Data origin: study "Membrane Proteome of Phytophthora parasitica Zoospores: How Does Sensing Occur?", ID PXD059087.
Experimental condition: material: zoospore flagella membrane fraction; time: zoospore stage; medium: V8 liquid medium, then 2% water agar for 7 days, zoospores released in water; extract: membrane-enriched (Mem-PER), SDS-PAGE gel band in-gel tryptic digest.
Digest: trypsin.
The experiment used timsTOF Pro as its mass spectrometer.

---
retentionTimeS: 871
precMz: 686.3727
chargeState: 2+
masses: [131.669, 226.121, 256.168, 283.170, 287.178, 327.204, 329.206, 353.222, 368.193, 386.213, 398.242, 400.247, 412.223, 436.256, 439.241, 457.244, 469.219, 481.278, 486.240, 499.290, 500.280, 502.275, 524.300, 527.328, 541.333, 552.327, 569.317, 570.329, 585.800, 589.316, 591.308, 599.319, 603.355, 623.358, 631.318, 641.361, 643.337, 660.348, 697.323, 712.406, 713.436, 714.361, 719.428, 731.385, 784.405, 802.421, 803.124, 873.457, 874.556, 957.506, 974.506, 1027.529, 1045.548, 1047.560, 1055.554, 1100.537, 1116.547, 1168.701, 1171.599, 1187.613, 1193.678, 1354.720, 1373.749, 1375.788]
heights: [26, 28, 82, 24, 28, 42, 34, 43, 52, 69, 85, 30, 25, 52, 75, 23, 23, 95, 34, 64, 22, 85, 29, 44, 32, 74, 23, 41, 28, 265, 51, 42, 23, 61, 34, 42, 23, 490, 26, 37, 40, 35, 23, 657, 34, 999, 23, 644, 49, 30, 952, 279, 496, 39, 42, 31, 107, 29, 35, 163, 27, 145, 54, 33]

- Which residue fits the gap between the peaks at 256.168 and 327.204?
  gap=71.036; residue=alanine (A); residue mass=71.037

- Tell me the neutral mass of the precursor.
  1370.731 Da = 2 × (m/z − 1.00728).

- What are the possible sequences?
  - AIAAATAAAASANAAR - 0.99

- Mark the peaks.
  256.17: b3+
327.20: b4+
398.24: b5+
481.28: b6-H2O+
499.29: b6+
502.28: y5+
570.33: b7+
585.80: y14-NH3++
589.32: y6+
623.36: b8-H2O+
641.36: b8+
660.35: y7+
712.41: b9+
714.36: y8-NH3+
731.39: y8+
784.41: y9-H2O+
802.42: y9+
873.46: y10+
974.51: y11+
1027.53: y12-H2O+
1045.55: y12+
1055.55: b13+
1187.61: y14+

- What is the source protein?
  Phosphatidylinositol 4-phosphate 5-kinase 9 (AM587_10016630, A0A0W8DKE6), residues 17 to 32.

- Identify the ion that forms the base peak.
  The identity of the m/z 802.421 peak is y9+: the last 9 residues (AAASANAAR), charge 1+.

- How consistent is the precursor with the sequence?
  Error in ppm: +3.1 (calculated m/z 686.3706).

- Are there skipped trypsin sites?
  Count: 0.